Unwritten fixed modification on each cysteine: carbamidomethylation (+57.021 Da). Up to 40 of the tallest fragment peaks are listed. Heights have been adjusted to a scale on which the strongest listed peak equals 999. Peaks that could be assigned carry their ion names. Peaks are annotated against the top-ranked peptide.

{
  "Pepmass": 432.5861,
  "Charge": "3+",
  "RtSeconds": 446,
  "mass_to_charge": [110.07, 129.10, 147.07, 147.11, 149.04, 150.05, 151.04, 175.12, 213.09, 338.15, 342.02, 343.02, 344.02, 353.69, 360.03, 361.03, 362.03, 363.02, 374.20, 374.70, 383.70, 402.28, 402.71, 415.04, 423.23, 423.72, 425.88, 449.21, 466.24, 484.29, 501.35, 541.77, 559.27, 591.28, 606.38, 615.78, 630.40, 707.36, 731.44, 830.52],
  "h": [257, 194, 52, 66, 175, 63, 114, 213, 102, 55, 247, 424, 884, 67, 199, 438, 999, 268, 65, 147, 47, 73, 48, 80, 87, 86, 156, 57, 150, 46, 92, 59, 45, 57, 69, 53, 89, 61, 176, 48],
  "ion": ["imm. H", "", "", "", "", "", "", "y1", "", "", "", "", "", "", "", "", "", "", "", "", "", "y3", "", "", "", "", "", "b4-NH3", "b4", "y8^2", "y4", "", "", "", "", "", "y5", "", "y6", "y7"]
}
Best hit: KAEHVTEVVKR, 0.99
Mods: none
Monoisotopic mass: 1294.7357 Da
Precursor mass error: +0.6 ppm
Share of listed intensity explained: 18%
Cleavages seen: 7 of 10
Stretches of unproven order: K1-E3, V9-K10

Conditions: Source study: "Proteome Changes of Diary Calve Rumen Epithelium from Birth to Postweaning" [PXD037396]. Species: Bos taurus. Sample details: strain: Holstein; material: rumen epithelium. Protease used: trypsin. These are HCD spectra acquired on Q Exactive HF.